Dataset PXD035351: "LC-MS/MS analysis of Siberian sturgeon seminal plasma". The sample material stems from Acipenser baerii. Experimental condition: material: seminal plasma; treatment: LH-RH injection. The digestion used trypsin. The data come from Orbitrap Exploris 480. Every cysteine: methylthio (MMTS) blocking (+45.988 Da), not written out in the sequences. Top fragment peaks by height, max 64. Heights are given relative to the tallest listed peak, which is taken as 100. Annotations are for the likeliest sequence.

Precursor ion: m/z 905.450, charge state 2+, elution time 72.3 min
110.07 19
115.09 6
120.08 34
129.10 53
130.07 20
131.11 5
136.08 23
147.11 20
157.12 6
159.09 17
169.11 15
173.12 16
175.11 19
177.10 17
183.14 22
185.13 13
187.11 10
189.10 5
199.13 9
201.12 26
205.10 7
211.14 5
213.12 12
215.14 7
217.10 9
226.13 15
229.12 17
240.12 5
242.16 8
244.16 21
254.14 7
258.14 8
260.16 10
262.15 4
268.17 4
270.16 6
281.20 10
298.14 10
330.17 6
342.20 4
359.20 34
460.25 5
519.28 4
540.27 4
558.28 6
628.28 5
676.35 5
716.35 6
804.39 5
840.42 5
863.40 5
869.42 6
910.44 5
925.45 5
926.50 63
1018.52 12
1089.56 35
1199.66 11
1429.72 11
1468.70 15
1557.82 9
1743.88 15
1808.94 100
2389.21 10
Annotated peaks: y_2 +SR at 262.15, y_3 +P at 359.20, y_8 at 926.50, y_9 +Y at 1089.56, y_12 +DTY at 1468.70, b_2 +DL at 229.12, b_3 +L at 342.20, b_5 +DT at 558.28, b_5-H2O at 540.27, a_2 at 201.12, imm. Y at 136.08
Proposed peptides: {"DLLDTYYPIEIDPSR": "confident, 99%"}
Modifications: none
Elemental formula: C82H124N18O28
Calculated monoisotopic mass: 1808.8832 Da
Bond coverage: 7 of 14
Observed mass: 1808.885 Da
Order not shown by the fragments: D1-L2, D4-T5, P8-D12, S14-R15